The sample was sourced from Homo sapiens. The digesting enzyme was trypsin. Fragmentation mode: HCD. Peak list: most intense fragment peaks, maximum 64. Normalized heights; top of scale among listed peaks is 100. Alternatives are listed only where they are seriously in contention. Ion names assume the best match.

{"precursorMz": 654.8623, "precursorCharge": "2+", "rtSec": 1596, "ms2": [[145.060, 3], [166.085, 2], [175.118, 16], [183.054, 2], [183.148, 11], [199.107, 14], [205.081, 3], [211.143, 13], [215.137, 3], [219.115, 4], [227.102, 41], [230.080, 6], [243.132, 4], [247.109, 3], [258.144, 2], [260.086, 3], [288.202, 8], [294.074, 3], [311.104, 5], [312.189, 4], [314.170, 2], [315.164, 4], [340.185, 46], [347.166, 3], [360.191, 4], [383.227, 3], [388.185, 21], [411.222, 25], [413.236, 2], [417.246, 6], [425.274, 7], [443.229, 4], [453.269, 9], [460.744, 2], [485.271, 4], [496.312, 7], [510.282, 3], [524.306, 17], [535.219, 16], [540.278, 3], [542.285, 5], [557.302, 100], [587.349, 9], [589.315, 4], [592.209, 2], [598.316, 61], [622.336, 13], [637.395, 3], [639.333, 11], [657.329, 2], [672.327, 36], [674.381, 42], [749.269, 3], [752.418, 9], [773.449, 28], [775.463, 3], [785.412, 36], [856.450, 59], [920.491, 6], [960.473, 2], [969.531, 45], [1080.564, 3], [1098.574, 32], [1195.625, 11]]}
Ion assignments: 175.118 = y1+, 347.166 = y3+, 557.302 = y5+, 672.327 = y6+, 785.412 = y7+, 856.450 = y8+, 969.531 = y9+, 485.271 = y9++, 1098.574 = y10+, 1195.625 = y11+, 598.316 = y11++, 211.143 = b2+, 340.185 = b3+, 453.269 = b4+, 524.306 = b5+, 637.395 = b6+, 752.418 = b7+, 540.278 = y5-NH3+, 1080.564 = y10-H2O+, 589.315 = y11-H2O++, 183.148 = a2+, 312.189 = a3+, 425.274 = a4+, 496.312 = a5+, 199.107 = internal-PE-CO, 215.137 = internal-EL-CO, 227.102 = internal-PE, 243.132 = internal-EL, 314.170 = internal-ELA, 411.222 = internal-PELA, 413.236 = internal-LAIN(deam), 639.333 = internal-PELAIN(deam)
Candidates, best first:
  IPELAIN(deam)PLGDR, 99%
Modified residues: deamidation on N7; Elemental formula: C58H97N15O19; Monoisotopic mass: 1307.7085 Da; Mass error: +1.2 ppm; Share of listed intensity explained: 75%; Protein match: Calcineurin B homologous protein 1 (CHP1, Q99653); Species: Homo sapiens; Neutral mass: 1307.710 Da; Order taken from the database: P8-L9, G10-D11